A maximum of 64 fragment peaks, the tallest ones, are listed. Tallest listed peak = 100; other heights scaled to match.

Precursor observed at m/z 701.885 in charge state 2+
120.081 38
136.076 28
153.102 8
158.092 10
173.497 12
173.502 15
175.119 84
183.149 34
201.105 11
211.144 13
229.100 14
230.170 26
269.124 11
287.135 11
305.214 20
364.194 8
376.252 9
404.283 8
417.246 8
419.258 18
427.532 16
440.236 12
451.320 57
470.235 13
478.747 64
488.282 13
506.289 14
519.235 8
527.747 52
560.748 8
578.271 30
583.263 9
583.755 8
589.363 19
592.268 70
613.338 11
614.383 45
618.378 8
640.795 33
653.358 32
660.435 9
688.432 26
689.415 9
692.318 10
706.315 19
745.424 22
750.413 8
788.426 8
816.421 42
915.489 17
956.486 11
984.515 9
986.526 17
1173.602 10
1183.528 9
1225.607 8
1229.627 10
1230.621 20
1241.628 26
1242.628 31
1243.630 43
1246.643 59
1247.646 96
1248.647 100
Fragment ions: 175.119 y1 +R; 417.246 y3 +LE; 488.282 y4 +A; 750.413 y6 +YV; 984.515 y8 +SF; 419.258 b1 +(+304.21)-N; 506.289 b2 +S; 653.358 b3 +F; 816.421 b4 +Y; 915.489 b5 +V; 986.526 b6 +A; 158.092 y1-NH3; 287.135 y2-NH3; 440.236 y7-H2O++; 788.426 a4; 120.081 imm. F; 136.076 imm. Y; 305.214 whole tag
Assignment: (+304.21)-NSFYVALER
Assignment confidence: 99%
Next best: -
Molecular formula: C58[13C]7H100N14[15N]2O18
Calculated mass: 1401.7577 Da
Share of listed intensity explained: 26%
Precursor neutral mass: 1401.755 Da

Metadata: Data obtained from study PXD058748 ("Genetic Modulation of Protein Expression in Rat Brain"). The sample was prepared from Rattus norvegicus. Experimental condition: material: whole brain. The enzyme used for digestion was trypsin. Acquisition: HCD on Orbitrap Fusion.